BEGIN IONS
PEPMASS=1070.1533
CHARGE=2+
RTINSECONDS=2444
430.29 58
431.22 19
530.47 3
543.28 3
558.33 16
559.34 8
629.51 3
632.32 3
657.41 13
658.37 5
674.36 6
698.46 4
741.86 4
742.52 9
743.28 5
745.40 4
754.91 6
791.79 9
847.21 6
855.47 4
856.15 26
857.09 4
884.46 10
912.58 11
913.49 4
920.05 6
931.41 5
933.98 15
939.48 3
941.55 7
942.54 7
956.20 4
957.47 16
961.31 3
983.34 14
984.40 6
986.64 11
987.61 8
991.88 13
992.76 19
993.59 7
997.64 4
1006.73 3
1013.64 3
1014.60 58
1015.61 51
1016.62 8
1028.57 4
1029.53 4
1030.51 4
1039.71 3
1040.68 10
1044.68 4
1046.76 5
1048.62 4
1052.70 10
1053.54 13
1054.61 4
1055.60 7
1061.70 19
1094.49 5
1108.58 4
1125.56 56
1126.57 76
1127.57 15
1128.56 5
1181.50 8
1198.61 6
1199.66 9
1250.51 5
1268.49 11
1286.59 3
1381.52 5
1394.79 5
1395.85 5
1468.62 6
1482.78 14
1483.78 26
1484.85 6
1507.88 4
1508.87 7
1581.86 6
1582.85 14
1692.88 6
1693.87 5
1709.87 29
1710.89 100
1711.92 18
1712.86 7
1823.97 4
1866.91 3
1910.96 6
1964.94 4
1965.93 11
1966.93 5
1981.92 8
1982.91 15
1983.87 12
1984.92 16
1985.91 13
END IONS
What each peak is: {"y6": 632.32, "y7": 745.40, "y9": 941.55, "y10": 1028.57, "y11": 1125.56, "y12": 1482.78, "y12 2+": 741.86, "y13": 1581.86, "y13 2+": 791.79, "b3": 558.33, "b4": 657.41, "b5": 1014.60, "b7": 1198.61, "b9": 1394.79, "b10": 1507.88, "b15": 1964.94, "b15 2+": 983.34, "y11-NH3": 1108.58, "b5-NH3": 997.64, "b6-NH3": 1094.49, "b7-NH3": 1181.50, "a3": 530.47, "a5": 986.64, "y4 or b2": 430.29, "y14 or b12": 1709.87, "b4 isotope": 658.37, "b9 isotope": 1395.85}
Proposed sequence: (+229.16)-SLQVK(+229.16)PSPVLSDGVVR [confident]
Share of listed intensity explained: 31% | Bond coverage: 8 of 15 | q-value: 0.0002 | Species: Mus musculus

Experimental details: The sample material stems from Mus musculus. Enzyme: trypsin. Instrument = LTQ Orbitrap Velos; fragmentation = CID. Expect fragment mass errors of up to 0.5 m/z.